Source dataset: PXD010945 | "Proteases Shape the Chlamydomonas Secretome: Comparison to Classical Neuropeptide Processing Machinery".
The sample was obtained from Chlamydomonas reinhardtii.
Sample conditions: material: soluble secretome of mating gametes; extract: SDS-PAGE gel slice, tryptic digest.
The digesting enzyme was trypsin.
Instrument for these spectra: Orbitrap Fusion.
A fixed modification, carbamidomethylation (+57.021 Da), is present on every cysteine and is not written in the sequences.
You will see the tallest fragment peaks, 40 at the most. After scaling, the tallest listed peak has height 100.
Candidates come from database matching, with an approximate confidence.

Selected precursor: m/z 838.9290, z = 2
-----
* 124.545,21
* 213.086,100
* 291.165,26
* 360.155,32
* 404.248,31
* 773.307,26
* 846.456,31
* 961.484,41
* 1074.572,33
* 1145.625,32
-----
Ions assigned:
| m/z | ion |
|---|---|
| 291.165 | y3 +GSK |
| 404.248 | y4 +L |
| 846.456 | y8 |
| 961.484 | y9 +D |
| 1074.572 | y10 +L |
| 1145.625 | y11 +A |
| 213.086 | int. PD |
| 360.155 | int. PDF |
Shortlist:
  ATPDFALDNTLNLGSK [probable]
Molecular formula: C73H117N19O26; Theoretical neutral mass: 1675.8417 Da; Bonds covered: 6 of 15; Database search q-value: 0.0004; From protein: Fibrocystin-L (CHLRE_07g340450v5, A0A2K3DKH4); Position in protein: 3275-3290; Observed mass: 1675.843 Da; Residues whose order the peaks leave open: A1-F5, N9-N12, G14-K16